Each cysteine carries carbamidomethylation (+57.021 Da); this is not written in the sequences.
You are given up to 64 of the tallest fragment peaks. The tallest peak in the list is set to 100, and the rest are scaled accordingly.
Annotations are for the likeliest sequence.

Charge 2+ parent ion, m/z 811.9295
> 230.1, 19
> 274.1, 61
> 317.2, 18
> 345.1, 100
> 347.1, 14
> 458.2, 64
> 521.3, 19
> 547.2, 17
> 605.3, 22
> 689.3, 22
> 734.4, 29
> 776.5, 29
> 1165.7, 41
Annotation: 521.3 [y5], 776.5 [y8 +IAA], 1165.7 [y11 +FEI], 274.1 [b2 +[+27.9949]-MN], 345.1 [b3 +A], 458.2 [b4 +I], 605.3 [b5 +F], 734.4 [b6 +E], 317.2 [a3]
Possible identities:
1. [+27.9949]-MNAIFEIIAASVTKS, probability 90%
Precursor error: +3.6 ppm
Backbone bonds with an ion: 7 of 14
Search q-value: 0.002
Protein match: Apolipoprotein A-I (apoa1, O42175)
Position in protein: 246-260
Organism: Sparus aurata
Observed mass: 1621.844 Da

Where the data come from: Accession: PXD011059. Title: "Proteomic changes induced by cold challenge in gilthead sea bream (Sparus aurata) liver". The specimen is from Sparus aurata. Protein cleavage by trypsin. Recorded on Q-Tof Ultima. Fragment masses are of low resolution, good to about 0.5 m/z.